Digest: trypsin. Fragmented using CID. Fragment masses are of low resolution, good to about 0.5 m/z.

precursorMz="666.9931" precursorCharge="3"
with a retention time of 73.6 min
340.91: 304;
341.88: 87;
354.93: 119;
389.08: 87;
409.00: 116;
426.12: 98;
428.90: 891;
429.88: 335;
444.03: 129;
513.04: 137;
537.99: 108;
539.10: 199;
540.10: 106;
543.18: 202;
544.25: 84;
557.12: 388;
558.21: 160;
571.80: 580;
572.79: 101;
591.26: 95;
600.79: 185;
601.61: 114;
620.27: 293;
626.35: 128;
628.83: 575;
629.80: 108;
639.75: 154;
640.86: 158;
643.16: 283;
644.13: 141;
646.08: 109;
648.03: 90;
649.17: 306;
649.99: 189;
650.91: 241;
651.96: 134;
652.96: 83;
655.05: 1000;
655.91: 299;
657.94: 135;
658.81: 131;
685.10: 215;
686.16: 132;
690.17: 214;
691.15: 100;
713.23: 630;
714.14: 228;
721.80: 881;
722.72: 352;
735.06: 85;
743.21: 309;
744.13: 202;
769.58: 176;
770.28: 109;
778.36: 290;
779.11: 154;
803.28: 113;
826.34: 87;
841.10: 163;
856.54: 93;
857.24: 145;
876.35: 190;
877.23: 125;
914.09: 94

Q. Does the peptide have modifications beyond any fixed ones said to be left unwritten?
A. Yes, the following: oxidation on M10.

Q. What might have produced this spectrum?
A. TQTIIWNGPM(+15.99)GVFEFDK
Confidence: very high
Competing matches: none

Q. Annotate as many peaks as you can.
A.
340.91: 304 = ?;
341.88: 87 = ?;
354.93: 119 = ?;
389.08: 87 = ?;
409.00: 116 = y3;
426.12: 98 = b4-H2O;
428.90: 891 = ?;
429.88: 335 = ?;
444.03: 129 = b4;
513.04: 137 = ?;
537.99: 108 = y4;
539.10: 199 = ?;
540.10: 106 = ?;
543.18: 202 = y9²⁺;
544.25: 84 = ?;
557.12: 388 = b5;
558.21: 160 = b5 iso1;
571.80: 580 = y10²⁺;
572.79: 101 = ?;
591.26: 95 = ?;
600.79: 185 = ?;
601.61: 114 = ?;
620.27: 293 = ?;
626.35: 128 = ?;
628.83: 575 = y11²⁺;
629.80: 108 = ?;
639.75: 154 = ?;
640.86: 158 = ?;
643.16: 283 = ?;
644.13: 141 = ?;
646.08: 109 = ?;
648.03: 90 = ?;
649.17: 306 = ?;
649.99: 189 = ?;
650.91: 241 = ?;
651.96: 134 = ?;
652.96: 83 = ?;
655.05: 1000 = ?;
655.91: 299 = ?;
657.94: 135 = b12²⁺;
658.81: 131 = ?;
685.10: 215 = y5;
686.16: 132 = ?;
690.17: 214 = ?;
691.15: 100 = ?;
713.23: 630 = ?;
714.14: 228 = ?;
721.80: 881 = y12²⁺;
722.72: 352 = ?;
735.06: 85 = ?;
743.21: 309 = b6;
744.13: 202 = ?;
769.58: 176 = ?;
770.28: 109 = ?;
778.36: 290 = y13²⁺;
779.11: 154 = ?;
803.28: 113 = ?;
826.34: 87 = ?;
841.10: 163 = y7;
856.54: 93 = ?;
857.24: 145 = b7;
876.35: 190 = ?;
877.23: 125 = ?;
914.09: 94 = ?

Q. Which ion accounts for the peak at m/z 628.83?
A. It is y11²⁺ at m/z 628.83: the last 11 residues (NGPMGVFEFDK), charge 2+.

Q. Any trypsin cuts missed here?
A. No missed cleavages.

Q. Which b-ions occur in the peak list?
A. b4, b5, b6, b7 and b12.

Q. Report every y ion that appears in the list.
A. y3, y4, y5, y7, y9, y10, y11, y12 and y13.